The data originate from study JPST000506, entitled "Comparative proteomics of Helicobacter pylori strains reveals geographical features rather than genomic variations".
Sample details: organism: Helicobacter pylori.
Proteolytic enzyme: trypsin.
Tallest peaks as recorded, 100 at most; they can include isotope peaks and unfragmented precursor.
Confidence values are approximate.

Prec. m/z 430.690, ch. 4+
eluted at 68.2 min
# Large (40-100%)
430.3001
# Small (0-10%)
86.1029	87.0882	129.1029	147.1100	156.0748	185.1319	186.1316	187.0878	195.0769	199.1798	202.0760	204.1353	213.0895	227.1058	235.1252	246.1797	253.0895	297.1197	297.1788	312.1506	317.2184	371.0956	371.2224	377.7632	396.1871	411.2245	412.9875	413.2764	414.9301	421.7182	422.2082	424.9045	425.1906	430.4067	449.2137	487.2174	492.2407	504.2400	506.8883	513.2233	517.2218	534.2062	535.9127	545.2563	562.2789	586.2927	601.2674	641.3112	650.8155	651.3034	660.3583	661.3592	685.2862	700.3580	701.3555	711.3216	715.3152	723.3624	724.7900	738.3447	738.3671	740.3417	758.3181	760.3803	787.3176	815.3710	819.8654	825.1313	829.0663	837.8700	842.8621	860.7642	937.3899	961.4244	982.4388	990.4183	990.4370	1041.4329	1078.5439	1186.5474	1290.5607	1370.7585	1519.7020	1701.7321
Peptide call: [Carbamidomethyl]-GSAM[Oxidation]NPVDHPHGGGEGK (80%)
Observed mass: 1718.731 Da
Explained peaks:
y1+: 147.1100
y2+: 204.1353
y6+: 504.2400
y7+: 641.3112
y8+: 738.3447
y10+: 990.4370
y11++: 545.2563
y12+: 1186.5474
y12+++: 396.1871
y13++: 650.8155
y15+++: 506.8883
y16+++: 535.9127
b5+: 534.2062
b12+++: 425.1906
b16++: 787.3176
y1-H2O+: 129.1029
y4-NH3++: 187.0878
y6-NH3+: 487.2174
y7-H2O++: 312.1506
y14-H2O++: 715.3152
b14-H2O++: 685.2862
internal PVDH: 449.2137